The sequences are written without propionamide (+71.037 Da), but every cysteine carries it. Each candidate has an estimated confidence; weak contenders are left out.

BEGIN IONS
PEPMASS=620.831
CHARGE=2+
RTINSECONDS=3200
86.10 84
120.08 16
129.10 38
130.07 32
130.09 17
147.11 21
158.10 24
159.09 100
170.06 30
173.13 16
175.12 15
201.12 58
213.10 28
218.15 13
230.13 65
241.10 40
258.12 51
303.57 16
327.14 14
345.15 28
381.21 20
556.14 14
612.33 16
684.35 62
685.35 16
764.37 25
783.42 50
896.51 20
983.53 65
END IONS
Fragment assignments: y1 = 147.11; y2 = 218.15; y3 = 381.21; y6 = 684.35; y7 = 783.42; y8 = 896.51; y9 = 983.53; b2 = 258.12; b3 = 345.15; y1-H2O = 129.10; y1-NH3 = 130.09; y2-NH3 = 201.12; b3-H2O = 327.14; a2 = 230.13; parent-NH3++ = 612.33; L/I immonium = 86.10; W immonium = 159.09
Proposed sequence: WASLVTTTYAK
ID confidence: 99%
Modified residues: none; Theoretical neutral mass: 1239.6499 Da; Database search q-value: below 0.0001; Protein's organism: Bos taurus; Precursor neutral mass: 1239.647 Da

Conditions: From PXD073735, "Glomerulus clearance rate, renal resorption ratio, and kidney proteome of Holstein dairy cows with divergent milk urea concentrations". Taxonomy: Bos taurus. Experimental condition: strain: German Holstein; material: kidney cortex and medulla; medium: total mixed ration, 15% crude protein. Proteolysis was carried out with trypsin. The spectra were recorded on Q Exactive HF.